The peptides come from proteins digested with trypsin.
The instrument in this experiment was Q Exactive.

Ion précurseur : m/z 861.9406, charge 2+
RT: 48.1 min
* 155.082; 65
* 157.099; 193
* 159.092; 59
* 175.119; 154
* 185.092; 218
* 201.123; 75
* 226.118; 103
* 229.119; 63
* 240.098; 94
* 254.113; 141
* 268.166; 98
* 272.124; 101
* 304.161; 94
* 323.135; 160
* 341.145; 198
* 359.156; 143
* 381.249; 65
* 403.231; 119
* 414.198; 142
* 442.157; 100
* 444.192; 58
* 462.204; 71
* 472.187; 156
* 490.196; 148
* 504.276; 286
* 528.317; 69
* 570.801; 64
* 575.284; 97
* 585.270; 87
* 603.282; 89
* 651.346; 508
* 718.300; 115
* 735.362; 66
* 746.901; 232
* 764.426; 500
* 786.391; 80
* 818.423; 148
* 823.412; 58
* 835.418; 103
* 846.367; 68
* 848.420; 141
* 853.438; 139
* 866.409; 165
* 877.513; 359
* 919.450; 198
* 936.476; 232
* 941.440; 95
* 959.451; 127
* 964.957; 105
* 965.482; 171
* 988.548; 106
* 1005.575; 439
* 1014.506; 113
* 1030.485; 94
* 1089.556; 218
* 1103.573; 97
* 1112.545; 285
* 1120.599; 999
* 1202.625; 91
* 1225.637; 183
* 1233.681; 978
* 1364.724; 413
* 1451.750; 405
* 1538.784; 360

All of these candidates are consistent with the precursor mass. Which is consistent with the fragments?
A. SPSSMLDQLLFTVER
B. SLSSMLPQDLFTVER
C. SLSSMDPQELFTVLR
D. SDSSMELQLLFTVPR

Best fit: A

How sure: 99%
Peak annotations:
ion	m/z
y1+	175.119
y2+	304.161
y3+	403.231
y4+	504.276
y5+	651.346
y6+	764.426
y7+	877.513
y8+	1005.575
y9+	1120.599
y10+	1233.681
y11+	1364.724
y12+	1451.750
y13+	1538.784
y14++	818.423
b2+	185.092
b3+	272.124
b4+	359.156
b5+	490.196
b6+	603.282
b7+	718.300
b8+	846.367
b9+	959.451
y8-NH3+	988.548
y9-NH3+	1103.573
b3-H2O+	254.113
b4-H2O+	341.145
b5-H2O+	472.187
b6-H2O+	585.270
b9-H2O+	941.440
a2+	157.099
a5+	462.204
a6+	575.284
int(TV)	201.123
int(LD)	229.119